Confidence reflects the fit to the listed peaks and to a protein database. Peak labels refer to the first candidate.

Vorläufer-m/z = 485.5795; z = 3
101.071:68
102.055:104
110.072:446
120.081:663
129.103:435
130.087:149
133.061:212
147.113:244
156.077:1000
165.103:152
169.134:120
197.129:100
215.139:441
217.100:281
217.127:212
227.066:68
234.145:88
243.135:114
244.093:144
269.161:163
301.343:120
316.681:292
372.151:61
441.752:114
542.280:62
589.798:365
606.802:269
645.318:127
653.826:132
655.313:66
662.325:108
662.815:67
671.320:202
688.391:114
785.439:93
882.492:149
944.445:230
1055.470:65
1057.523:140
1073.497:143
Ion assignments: 147.113 is y1, 655.313 is y5, 542.280 is y9(2+), 606.802 is y10(2+), 243.135 is b4(2+), 129.103 is y1-18, 130.087 is y1-17, 102.055 is Imm-E, 120.081 is Imm-F
Peptide matches:
1) KNEILSDFETMK - 80%
Neutral mass: 1453.717 Da
Probable second peptide in the scan: DQQAKPPPTTLEK, charge 3, m/z 484.93; its peaks: 244.093 is b2, 372.151 is b3, 688.391 is y6, 785.439 is y7, 882.492 is y8

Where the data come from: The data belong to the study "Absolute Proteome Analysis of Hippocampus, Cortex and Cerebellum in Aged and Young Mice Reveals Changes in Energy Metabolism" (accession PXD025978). Biological source: Mus musculus. The proteins were cleaved with trypsin. Peptides were fragmented with HCD and the spectra were recorded on Q Exactive HF.